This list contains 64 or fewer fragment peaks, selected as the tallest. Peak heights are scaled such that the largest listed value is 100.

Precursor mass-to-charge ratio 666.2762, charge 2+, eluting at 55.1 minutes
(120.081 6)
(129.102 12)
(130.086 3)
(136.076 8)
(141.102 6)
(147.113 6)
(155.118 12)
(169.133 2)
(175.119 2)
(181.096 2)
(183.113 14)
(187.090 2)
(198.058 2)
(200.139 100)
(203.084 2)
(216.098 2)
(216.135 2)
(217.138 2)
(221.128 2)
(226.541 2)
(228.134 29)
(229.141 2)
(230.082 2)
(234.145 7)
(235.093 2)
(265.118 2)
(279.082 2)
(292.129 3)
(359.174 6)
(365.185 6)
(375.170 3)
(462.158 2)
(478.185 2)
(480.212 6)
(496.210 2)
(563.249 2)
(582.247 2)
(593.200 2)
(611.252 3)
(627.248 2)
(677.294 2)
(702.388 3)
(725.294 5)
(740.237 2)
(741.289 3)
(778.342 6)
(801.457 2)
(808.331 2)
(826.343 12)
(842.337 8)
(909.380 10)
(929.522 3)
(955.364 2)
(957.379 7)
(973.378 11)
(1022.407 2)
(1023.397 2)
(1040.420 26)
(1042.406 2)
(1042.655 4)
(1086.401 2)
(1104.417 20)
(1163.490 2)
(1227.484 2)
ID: NIMM[Oxidation]TNMDMSK (confidence 0.90); or NIMMTNM[Oxidation]DMSK (confidence 0.05)
Mods: oxidation on M4 | Theoretical neutral mass: 1330.5390 Da | Precursor mass error: -0.8 ppm | Explained intensity: 66% | Bonds covered: 9 of 10 | Protein's organism: Fervidobacterium pennivorans | Neutral mass: 1330.538 Da
Explained peaks for the first candidate: y_1 (147.113); y_2 (234.145); y_3 (365.185); y_4 (480.212); y_5 (611.252); y_6 (725.294); y_7 (826.343); y_8 (973.378); y_9 (1104.417); b_2 (228.134); b_3 (359.174); y_1-H2O (129.102); y_1-NH3 (130.086); y_2-H2O (216.135); y_7-H2O (808.331); y_8-CH4SO (909.380); y_8-H2O (955.364); y_8-H2O 2+ (478.185); y_9-CH4SO (1040.420); y_9-H2O (1086.401); a_2 (200.139); int TN (216.098); int MM[Oxidation] (279.082)

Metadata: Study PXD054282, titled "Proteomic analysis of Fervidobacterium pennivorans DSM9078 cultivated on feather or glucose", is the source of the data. The origin of the sample is Fervidobacterium pennivorans DSM 9078. The sample: strain: DSM 9078; genome: CP003260. The proteins were cleaved with trypsin. Spectra were acquired on Orbitrap Exploris 480.